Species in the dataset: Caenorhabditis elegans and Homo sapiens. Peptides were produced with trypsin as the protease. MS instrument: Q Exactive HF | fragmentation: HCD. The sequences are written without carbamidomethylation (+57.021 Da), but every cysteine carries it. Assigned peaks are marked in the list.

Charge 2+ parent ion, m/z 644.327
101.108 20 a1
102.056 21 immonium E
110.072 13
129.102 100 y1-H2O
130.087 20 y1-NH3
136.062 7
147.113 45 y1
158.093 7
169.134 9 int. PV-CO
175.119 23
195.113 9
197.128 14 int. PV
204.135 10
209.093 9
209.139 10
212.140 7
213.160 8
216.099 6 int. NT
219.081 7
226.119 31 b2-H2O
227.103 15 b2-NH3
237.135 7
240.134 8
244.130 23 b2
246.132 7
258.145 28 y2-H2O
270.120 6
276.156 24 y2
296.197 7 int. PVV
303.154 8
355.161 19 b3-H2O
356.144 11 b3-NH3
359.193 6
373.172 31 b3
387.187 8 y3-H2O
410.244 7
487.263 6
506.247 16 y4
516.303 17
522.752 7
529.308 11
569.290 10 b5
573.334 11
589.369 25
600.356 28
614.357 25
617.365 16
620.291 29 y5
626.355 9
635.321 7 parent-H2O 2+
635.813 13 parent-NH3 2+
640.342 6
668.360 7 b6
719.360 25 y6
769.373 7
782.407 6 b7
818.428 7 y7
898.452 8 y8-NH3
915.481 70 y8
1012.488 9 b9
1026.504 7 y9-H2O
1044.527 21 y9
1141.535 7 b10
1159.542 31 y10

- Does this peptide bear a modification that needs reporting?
  No modification to report.

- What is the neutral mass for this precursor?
  The m/z less the proton mass (1.00728), all multiplied by 2, is 1286.639 Da.

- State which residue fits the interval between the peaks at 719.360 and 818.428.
  The interval measures 99.068 and matches valine (V), residue mass 99.068.

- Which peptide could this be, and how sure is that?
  {"KDEPVVNTEEK": "firm"}

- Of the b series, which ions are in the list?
  b2, b3, b5, b6, b7, b9 and b10.

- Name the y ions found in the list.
  y1, y2, y4, y5, y6, y7, y8, y9 and y10.

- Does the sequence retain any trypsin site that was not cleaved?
  1, on the C-terminal side of K1.

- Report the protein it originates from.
  AT hook Transcription Factor family (attf-2, O17406, Caenorhabditis elegans), residues 181 to 191.